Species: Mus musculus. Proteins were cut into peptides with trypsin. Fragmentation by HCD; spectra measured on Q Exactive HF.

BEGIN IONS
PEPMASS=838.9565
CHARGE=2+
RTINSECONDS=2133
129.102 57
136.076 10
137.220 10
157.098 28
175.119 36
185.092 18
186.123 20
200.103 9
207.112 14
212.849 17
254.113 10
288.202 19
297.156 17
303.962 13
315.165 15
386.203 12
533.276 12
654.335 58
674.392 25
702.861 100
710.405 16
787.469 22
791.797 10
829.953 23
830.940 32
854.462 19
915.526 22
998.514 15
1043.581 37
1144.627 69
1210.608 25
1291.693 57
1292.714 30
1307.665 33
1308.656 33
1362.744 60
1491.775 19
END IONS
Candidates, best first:
#1 GKQ(deam)AFTQQIEELKR: firm
Modified residues: deamidation on Q3 | Elemental formula: C73H121N21O24 | Precursor error: +5.4 ppm | Cleavages seen: 9 of 13 | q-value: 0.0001 | Order not fixed by the main ion series: G1-K2, E10-K13
Fragment annotation:
175.119  y1+
186.123  b2+
297.156  b3-H2O+
315.165  b3+
386.203  b4+
533.276  b5+
674.392  y5+
787.469  y6+
829.953  prec-H2O++
915.526  y7+
1043.581  y8+
1144.627  y9+
1291.693  y10+
1362.744  y11+
1491.775  y12+